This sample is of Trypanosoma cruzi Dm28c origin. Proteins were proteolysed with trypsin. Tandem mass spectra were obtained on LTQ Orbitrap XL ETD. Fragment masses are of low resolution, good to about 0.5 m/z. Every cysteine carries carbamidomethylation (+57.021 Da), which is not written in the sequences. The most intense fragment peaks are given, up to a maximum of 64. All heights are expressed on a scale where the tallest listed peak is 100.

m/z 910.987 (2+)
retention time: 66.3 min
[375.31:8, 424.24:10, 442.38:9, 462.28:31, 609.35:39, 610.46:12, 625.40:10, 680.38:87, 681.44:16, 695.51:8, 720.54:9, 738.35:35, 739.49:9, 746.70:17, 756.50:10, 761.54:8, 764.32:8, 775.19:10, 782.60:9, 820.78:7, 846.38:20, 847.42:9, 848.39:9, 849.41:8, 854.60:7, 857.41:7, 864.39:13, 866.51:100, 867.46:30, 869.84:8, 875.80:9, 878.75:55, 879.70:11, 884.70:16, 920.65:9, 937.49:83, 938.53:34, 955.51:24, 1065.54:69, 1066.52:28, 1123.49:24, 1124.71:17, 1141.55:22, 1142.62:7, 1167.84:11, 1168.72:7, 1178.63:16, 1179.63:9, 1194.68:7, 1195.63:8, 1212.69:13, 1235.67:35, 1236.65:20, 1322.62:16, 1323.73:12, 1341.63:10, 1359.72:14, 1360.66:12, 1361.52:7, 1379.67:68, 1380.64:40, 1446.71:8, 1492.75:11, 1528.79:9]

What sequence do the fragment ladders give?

The 2+ precursor ion, m/z 910.987, has neutral mass 1819.959 Da.

y series | from C-terminus | start H2O + H+ (19.018):
y(n) 375.31: +356.29 = a stretch of undetermined residues
y(n) 462.28: +86.97 = S
y(n) 609.35: +147.07 = F
y(n) 680.38: +71.03 = A
y(n) 866.51: +186.13 = W
y(n) 937.49: +70.98 = A
y(n) 1065.54: +128.05 = K/Q
y(n) 1178.63: +113.09 = L/I
y(n) 1235.67: +57.04 = G
y(n) 1322.62: +86.95 = S
y(n) 1379.67: +57.05 = G
y(n) 1492.75: +113.08 = L/I
From the end of the y ladder to the whole peptide (MH+): 328.22 = a stretch of undetermined residues

We read the b series from the N-terminus, starting from a proton (1.007):
b(n) 442.38: +441.37 = a stretch of undetermined residues
b(n) 756.50: +314.12 = possibly K/Q + W
b(n) 955.51: +199.01 = possibly A + K/Q
b(n) 1141.55: +186.04 = W
b(n) 1212.69: +71.14 = A
b(n) 1359.72: +147.03 = F
b(n) 1446.71: +86.99 = S
Remaining mass between the last b ion and MH+ - H2O: 356.25 = a stretch of undetermined residues

These singly charged ions give only part of the sequence: [328.22 Da]LGSGL(K/Q)AWAFS[356.29 Da]. Read L as L or I.

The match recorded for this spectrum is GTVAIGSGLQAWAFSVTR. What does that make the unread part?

GTVA weighs 328.175, for the gap of 328.22.
VTR weighs 356.217, for the gap of 356.29.
Total: 1819.958 Da calculated, 1819.959 Da from the precursor.

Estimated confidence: confident, 99%
Annotation:
mz,ion
375.31,y3
462.28,y4
609.35,y5
680.38,y6
866.51,y7
937.49,y8
1065.54,y9
1178.63,y10
1235.67,y11
1322.62,y12
1379.67,y13
1492.75,y14
782.60,y15²⁺
442.38,b5
756.50,b9
955.51,b11
1141.55,b12
1212.69,b13
1359.72,b14
1446.71,b15
848.39,y7-H2O
424.24,b5-H2O
625.40,b8-H2O
1123.49,b12-H2O
1194.68,b13-H2O
1195.63,b13-NH3
1341.63,b14-H2O
1528.79,b16-NH3
738.35,b9-H2O or y14-H2O²⁺
610.46,y5 isotope
681.44,y6 isotope
867.46,y7 isotope
938.53,y8 isotope
1066.52,y9 isotope
1142.62,b12 isotope
1179.63,y10 isotope
1236.65,y11 isotope
1323.73,y12 isotope
1360.66,b14 isotope
1380.64,y13 isotope